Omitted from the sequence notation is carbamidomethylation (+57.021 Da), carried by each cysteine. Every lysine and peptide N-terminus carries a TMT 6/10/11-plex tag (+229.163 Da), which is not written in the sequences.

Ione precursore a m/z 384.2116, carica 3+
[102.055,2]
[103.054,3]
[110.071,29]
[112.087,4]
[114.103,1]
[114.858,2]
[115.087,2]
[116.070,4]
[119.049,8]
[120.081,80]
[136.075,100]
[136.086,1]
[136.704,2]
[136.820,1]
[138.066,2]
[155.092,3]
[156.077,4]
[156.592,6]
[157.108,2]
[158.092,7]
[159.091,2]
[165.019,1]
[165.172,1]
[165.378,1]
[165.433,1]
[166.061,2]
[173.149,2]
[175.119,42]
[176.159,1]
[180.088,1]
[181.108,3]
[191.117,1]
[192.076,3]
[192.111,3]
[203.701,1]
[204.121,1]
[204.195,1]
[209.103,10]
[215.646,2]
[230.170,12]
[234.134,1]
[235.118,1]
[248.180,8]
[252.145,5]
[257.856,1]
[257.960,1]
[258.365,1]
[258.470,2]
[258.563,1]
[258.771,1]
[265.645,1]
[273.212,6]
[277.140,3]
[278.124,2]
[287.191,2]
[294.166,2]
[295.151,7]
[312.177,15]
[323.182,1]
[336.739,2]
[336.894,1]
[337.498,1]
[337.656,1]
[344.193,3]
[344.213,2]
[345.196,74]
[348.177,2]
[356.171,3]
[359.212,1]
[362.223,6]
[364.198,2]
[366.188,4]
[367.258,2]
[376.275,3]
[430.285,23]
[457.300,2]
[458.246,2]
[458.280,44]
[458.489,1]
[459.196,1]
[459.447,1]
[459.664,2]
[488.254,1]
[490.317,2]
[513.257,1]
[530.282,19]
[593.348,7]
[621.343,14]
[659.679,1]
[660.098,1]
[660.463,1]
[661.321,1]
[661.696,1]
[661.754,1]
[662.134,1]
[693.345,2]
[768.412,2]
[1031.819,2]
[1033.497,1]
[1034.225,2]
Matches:
- DIYFAHR (confident, 99%)
Molecular formula: C51[13C]4H80N13[15N]O13 | Error: -0.4 ppm | Cleavages seen: 6 of 6 | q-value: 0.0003 | Organism: Mus musculus
Fragment annotation:
110.071	Imm-H
112.087	Imm-R-NH3
120.081	Imm-F
136.075	Imm-Y
156.592	y2 2+
157.108	y1-H2O
158.092	y1-NH3
175.119	y1
181.108	int(AH-CO)
192.111	y3 2+
209.103	int(AH)
230.170	cleaved tag
265.645	y4 2+
294.166	y2-H2O
295.151	y2-NH3
312.177	y2
345.196	b1
356.171	int(FAH)
366.188	y3-NH3
430.285	a2
458.280	b2
513.257	y4-NH3
530.282	y4
593.348	a3
621.343	b3
693.345	y5
768.412	b4

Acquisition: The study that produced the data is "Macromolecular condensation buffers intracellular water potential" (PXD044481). Biological source: Mus musculus. Sample conditions: material: primary lung fibroblasts; tmt channels: control, hypoosmotic, hyperosmotic, low temperature, high temperature (duplicates) mixed in one run. Protein cleavage by trypsin. Note that the data were acquired on Q Exactive with HCD fragmentation.